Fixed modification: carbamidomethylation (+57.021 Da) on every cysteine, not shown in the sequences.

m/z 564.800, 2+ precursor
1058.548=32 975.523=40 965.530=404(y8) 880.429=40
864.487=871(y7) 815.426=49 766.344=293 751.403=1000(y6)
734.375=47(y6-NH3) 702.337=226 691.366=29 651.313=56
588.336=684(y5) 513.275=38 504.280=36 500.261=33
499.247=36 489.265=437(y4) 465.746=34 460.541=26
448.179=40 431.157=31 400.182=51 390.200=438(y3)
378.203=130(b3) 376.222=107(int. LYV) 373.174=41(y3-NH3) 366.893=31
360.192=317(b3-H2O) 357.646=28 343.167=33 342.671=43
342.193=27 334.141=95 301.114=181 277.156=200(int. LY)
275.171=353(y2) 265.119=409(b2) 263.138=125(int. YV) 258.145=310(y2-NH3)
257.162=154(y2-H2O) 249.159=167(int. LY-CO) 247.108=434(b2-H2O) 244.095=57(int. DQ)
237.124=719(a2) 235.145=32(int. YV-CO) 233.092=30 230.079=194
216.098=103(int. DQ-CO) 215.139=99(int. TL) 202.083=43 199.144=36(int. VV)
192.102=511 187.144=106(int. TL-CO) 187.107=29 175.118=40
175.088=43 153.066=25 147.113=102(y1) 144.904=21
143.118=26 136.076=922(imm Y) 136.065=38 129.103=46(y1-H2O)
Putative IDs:
1. YTLYVVDQK (high)
PTMs: none
Chemical formula: C53H81N11O16
Monoisotopic mass: 1127.5863 Da
Intensity explained: 78%
Bonds covered: 8 of 8
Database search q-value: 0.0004
Observed mass: 1127.585 Da
Order taken from the database: none

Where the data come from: Species in the dataset: Spodoptera frugiperda and Trichoplusia ni. Recorded for this sample: strain: High Five; material: cells; extract: tryptic peptides, high pH reversed-phase prefractionated; method: MaxQuant Andromeda peak list, HCD FTMS. The peptides result from digestion with trypsin. Processing: isotope clusters collapsed and converted to charge 1; other peaks left as measured.